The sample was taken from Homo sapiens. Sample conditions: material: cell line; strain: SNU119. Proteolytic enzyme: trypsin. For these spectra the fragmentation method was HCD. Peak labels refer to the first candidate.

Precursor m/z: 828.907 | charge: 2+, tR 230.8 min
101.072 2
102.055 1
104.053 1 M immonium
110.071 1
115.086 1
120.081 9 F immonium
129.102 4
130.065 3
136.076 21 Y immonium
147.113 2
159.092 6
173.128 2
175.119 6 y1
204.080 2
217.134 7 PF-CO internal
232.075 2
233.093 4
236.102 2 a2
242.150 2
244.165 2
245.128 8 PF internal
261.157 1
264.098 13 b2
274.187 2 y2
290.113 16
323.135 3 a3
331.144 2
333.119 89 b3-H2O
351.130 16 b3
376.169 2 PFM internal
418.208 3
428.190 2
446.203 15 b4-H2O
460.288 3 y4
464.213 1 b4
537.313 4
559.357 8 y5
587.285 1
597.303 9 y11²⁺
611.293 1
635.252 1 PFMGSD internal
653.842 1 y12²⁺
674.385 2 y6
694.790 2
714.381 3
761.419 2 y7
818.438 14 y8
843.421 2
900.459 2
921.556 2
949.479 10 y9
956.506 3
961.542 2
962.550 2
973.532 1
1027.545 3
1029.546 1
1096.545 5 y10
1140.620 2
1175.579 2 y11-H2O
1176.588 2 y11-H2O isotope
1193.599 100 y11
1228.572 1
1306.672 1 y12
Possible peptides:
#1 [+43.0058]-GYSIPFMGSDVSVVR | very high, 99%
Theoretical neutral mass: 1655.7977 Da
Matched intensity: 79%
Protein's organism: Homo sapiens